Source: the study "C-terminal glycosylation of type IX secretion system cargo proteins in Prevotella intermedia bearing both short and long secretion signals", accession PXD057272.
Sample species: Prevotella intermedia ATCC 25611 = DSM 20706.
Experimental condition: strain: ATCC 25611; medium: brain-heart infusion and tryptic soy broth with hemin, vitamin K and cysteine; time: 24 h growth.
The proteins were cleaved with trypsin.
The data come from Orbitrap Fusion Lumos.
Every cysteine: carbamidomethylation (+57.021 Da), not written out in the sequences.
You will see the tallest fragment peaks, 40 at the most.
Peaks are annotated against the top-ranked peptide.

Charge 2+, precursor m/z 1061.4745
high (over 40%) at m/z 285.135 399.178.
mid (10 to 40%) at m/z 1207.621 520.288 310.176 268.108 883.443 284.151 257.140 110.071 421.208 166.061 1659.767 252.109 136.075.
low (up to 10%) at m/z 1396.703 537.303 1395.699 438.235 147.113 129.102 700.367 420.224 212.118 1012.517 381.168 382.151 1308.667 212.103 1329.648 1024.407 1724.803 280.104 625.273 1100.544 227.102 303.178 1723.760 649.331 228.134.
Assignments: 285.135 b2, 399.178 b3, 310.176 y2, 257.140 a2, 110.071 imm. H, 421.208 y3-NH3, 1659.767 y13-CH4SO, 252.109 internal-HN, 136.075 imm. Y, 537.303 y4, 438.235 y3, 147.113 y1, 129.102 y1-H2O, 700.367 y5, 420.224 y3-H2O, 381.168 b3-H2O, 382.151 b3-NH3, 212.103 internal-NP, 625.273 b5, 227.102 internal-PE, 1723.760 y13, 228.134 internal-VQ
Call: FHNPEFTCM(+15.99)ELYVQYK (99%)
Modified residues: oxidation on M9
Theoretical neutral mass: 2120.9336 Da
Precursor mass error: +0.4 ppm
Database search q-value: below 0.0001
Precursor neutral mass: 2120.934 Da
Order taken from the database: F1-H2, P4-E5, F6-L11
Apparently also in the isolation window: VVAGATDLSTPINPHEPFTR, charge 2, m/z 1061.55; its peaks: 520.288 y4, 649.331 y5, 883.443 y7, 1207.621 y10, 1308.667 y11, 1395.699 y12